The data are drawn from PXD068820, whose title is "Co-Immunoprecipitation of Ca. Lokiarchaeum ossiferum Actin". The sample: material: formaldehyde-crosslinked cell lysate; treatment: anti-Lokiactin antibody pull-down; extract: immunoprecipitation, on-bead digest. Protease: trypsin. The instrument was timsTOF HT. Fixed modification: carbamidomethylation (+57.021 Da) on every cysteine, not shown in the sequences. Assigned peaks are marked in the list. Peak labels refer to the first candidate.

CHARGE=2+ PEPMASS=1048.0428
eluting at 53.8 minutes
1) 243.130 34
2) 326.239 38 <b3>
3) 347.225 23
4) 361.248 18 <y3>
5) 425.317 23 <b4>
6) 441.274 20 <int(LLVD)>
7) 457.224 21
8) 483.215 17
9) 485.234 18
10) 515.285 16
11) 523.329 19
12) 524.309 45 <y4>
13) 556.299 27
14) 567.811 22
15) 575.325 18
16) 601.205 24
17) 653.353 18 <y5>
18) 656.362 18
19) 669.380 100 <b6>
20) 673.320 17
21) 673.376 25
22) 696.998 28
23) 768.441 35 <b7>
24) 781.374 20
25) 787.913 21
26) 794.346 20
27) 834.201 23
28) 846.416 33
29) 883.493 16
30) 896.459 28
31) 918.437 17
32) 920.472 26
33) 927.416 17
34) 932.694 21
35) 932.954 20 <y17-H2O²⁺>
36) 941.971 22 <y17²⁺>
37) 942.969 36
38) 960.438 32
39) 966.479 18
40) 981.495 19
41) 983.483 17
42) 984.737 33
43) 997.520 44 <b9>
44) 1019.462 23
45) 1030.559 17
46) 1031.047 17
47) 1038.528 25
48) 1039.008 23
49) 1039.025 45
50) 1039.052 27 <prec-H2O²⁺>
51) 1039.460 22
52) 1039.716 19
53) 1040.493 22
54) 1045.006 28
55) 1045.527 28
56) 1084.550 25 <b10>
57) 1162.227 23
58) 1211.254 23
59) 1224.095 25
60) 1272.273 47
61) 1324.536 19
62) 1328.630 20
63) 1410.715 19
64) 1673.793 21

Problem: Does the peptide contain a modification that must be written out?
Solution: Nope.

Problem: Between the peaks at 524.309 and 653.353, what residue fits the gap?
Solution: gap=129.044; residue=glutamate (E); residue mass=129.043

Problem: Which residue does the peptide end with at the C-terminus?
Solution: K = lysine.

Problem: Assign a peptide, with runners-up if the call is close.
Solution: VLLVDEVNDSGSTLEYTLK (0.99)

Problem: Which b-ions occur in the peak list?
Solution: b3, b4, b6, b7, b9 and b10.